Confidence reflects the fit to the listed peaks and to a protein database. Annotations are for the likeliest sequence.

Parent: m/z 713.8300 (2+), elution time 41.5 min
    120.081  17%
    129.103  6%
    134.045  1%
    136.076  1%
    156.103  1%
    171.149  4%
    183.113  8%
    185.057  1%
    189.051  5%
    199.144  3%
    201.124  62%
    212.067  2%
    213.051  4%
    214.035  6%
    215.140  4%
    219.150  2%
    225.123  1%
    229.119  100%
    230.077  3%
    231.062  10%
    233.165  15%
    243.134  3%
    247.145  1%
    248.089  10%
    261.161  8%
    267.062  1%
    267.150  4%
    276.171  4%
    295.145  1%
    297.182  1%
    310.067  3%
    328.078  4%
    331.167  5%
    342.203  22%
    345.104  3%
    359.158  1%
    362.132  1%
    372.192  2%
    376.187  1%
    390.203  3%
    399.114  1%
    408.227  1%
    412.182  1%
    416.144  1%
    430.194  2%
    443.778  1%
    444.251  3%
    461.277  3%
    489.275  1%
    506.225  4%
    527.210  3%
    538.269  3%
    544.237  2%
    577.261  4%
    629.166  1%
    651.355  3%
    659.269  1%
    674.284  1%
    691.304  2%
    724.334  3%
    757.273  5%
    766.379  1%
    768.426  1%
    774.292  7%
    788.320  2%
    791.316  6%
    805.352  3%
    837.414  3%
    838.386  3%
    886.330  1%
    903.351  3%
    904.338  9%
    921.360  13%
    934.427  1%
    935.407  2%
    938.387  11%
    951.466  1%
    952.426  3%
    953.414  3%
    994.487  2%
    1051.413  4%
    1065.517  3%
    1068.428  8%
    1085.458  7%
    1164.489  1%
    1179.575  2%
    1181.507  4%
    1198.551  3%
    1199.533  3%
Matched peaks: 134.045 is y(1) +D, 248.089 is y(2) +N, 362.132 is y(3) +N, 791.316 is y(7), 938.387 is y(8) +F, 1085.458 is y(9) +F, 1198.551 is y(10) +L, 229.119 is b(2) +VE, 342.203 is b(3) +L, 489.275 is b(4) +F, 994.487 is b(8), 1179.575 is b(10) +AN, 230.077 is y(2)-H2O, 231.062 is y(2)-NH3, 345.104 is y(3)-NH3, 416.144 is y(4)-NH3, 774.292 is y(7)-NH3, 921.360 is y(8)-NH3, 1068.428 is y(9)-NH3, 1181.507 is y(10)-NH3, 201.124 is a(2), 461.277 is a(4), 215.140 is int. EL-CO, 225.123 is int. EL-H2O, 233.165 is int. LF-CO, 243.134 is int. EL, 261.161 is int. LF, 267.150 is int. FF-CO, 276.171 is int. FK, 295.145 is int. FF, 359.158 is int. KDD, 372.192 is int. ELF-H2O, 390.203 is int. ELF, 408.227 is int. LFF, 430.194 is int. KDDA, 506.225 is int. FKDD, 538.269 is int. FFKD, 120.081 is immonium F
Matches:
  VELFFKDDANND (0.99)
Formula: C63H91N15O23 | Theoretical neutral mass: 1425.6412 Da | Bond coverage: 8 of 11 | Order taken from the database: V1-E2, K6-D8

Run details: The sample is from Homo sapiens. Peptide fragmentation: HCD.